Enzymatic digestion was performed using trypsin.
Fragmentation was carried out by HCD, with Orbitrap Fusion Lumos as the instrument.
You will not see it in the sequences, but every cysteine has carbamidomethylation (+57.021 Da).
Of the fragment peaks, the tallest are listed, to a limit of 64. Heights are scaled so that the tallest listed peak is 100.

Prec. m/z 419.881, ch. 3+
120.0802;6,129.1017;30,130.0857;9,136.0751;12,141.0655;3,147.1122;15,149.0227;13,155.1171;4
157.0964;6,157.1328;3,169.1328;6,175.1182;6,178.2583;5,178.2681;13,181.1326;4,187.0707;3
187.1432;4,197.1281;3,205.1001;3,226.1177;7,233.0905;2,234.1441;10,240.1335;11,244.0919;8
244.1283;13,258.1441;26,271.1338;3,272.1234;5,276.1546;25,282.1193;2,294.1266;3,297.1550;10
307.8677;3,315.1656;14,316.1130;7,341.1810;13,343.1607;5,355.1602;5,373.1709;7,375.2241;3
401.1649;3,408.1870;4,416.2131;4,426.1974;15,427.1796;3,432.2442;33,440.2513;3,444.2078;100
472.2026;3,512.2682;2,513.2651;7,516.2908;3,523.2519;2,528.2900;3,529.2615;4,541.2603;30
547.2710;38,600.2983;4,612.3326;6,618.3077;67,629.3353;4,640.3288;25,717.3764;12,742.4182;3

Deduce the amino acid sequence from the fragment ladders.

Precursor m/z 419.881 at 3+ works out to 1256.621 Da neutral mass.

y series | from C-terminus | start H2O + H+ (19.018):
y1 147.1122: +128.0944 = K
y2 276.1546: +129.0424 = E
y3 375.2241: +99.0695 = V
y4 432.2442: +57.0201 = G
y5 547.2710: +115.0268 = D
y6 618.3077: +71.0367 = A
y7 717.3764: +99.0687 = V
Between the last y ion and the whole peptide (MH+): 540.25 = an unread stretch

b series read N-terminus first; origin at a proton (1.007):
b2 244.1283: +243.1210 = perhaps D + K, or R + S (order unknown)
b3 373.1709: +129.0426 = E
b4 444.2078: +71.0369 = A
b5 541.2603: +97.0525 = P
b6 640.3288: +99.0685 = V

So far the sequence reads (243.1210 Da)EAPVADGVEK, with masses in place of the unread parts.

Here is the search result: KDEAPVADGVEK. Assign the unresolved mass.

243.1210 Da is KD, whose residues add up to 243.122.
Whole peptide: calculated 1256.625 Da, measured 1256.621.

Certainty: 0.99
Assigned peaks:
147.1122 → y1
276.1546 → y2
375.2241 → y3
432.2442 → y4
547.2710 → y5
618.3077 → y6
717.3764 → y7
244.1283 → b2
373.1709 → b3
444.2078 → b4
541.2603 → b5
271.1338 → b5^2
640.3288 → b6
129.1017 → y1-H2O
130.0857 → y1-NH3
258.1441 → y2-H2O
529.2615 → y5-H2O
600.2983 → y6-H2O
226.1177 → b2-H2O
355.1602 → b3-H2O
426.1974 → b4-H2O
427.1796 → b4-NH3
523.2519 → b5-H2O
416.2131 → a4
513.2651 → a5
612.3326 → a6
157.0964 → int. GV
169.1328 → int. PV-CO
187.0707 → int. AD
197.1281 → int. PV
244.0919 → int. ADG
272.1234 → int. DGV
316.1130 → int. DEA
343.1607 → int. VADG
401.1649 → int. DGVE